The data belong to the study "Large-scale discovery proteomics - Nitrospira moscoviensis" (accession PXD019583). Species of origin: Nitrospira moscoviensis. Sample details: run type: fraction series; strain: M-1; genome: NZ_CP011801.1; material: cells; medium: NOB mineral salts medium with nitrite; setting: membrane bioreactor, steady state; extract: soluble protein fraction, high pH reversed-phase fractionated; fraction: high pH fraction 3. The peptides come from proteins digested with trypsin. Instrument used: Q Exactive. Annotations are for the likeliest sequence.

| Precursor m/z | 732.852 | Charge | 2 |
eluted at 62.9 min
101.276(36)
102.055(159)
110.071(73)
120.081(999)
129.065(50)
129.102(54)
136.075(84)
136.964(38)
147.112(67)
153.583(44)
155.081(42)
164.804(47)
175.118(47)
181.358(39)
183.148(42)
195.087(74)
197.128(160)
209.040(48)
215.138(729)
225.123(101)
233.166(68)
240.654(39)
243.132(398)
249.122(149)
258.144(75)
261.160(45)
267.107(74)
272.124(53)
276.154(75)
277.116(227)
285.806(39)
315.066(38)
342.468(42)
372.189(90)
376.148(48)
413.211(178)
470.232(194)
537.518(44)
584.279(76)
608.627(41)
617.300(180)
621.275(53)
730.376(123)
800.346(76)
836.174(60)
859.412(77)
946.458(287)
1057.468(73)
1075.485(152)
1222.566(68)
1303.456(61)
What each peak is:
147.112,y1
276.154,y2
413.211,y3
470.232,y4
617.300,y5
730.376,y6
946.458,y8
1222.566,y10
243.132,b2
129.102,y1-18
258.144,y2-18
225.123,b2-18
372.189,b3-18
102.055,a1
215.138,a2
195.087,int GH
233.166,int LF-28
249.122,int FE-28
261.160,int LF
267.107,int HE
277.116,int FE
110.071,imm(H)
120.081,imm(F)
Rank 1: ELFESELFGHEK, 99%
Mods: none